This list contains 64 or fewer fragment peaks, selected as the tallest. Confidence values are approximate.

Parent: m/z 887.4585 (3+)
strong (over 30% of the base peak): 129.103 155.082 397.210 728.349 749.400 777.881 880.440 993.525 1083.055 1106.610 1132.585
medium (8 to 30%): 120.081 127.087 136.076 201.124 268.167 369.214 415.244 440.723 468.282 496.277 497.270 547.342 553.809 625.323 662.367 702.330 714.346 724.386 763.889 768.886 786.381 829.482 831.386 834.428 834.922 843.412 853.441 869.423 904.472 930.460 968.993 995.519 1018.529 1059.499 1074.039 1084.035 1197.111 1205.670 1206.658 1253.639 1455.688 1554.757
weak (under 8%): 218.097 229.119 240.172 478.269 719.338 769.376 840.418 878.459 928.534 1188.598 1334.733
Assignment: GPLEVEVEKTDEEVLLMSDLMRK, 99%
Precursor mass error: +3.3 ppm | Cleavages seen: 16 of 22 | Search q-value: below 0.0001 | From protein: Tungsten containing formylmethanofuran dehydrogenase, subunit D (fwdD, Q6LXU9) | Location: 102-124 | Precursor neutral mass: 2659.354 Da | Order not fixed by the main ion series: G1-P2, T10-E12, L20-K23
Labelled peaks: 127.087 a2, 129.103 y1-18, 155.082 b2, 201.124 int EV-28, 229.119 int EV, 240.172 a3, 268.167 b3, 369.214 a4, 397.210 b4, 440.723 y7^2, 468.282 a5, 478.269 b5-18, 496.277 b5, 497.270 y8^2, 547.342 y4, 553.809 y9^2, 625.323 b6, 662.367 y5, 719.338 b13-18^2, 724.386 b7, 728.349 b13^2, 749.400 y6, 768.886 b14-18^2, 769.376 b14-17^2, 777.881 b14^2, 834.428 b15^2, 834.922 b15^2 isotope, 840.418 y14^2, 853.441 b8, 880.440 y7, 904.472 y15^2, 968.993 y16^2, 993.525 y8, 1018.529 y17^2, 1074.039 y18-18^2, 1083.055 y18^2, 1106.610 y9, 1132.585 y19^2, 1188.598 y20-17^2, 1197.111 y20^2, 1205.670 y10, 1253.639 y21^2, 1334.733 y11, 1455.688 b13, 1554.757 b14

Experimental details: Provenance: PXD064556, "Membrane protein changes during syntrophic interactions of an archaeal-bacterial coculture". Species in the dataset: Nitratidesulfovibrio vulgaris str. Hildenborough and Methanococcus maripaludis S2. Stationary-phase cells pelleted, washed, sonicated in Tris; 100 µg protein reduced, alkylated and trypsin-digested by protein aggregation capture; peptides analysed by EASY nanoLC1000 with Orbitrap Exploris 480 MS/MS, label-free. The sample: treatment: monoculture; material: whole cells; medium: CCMA medium, anaerobic, 37 °C; time: stationary phase. The sample was digested using trypsin. The instrument in this experiment was Orbitrap Exploris 480; ions were fragmented by HCD.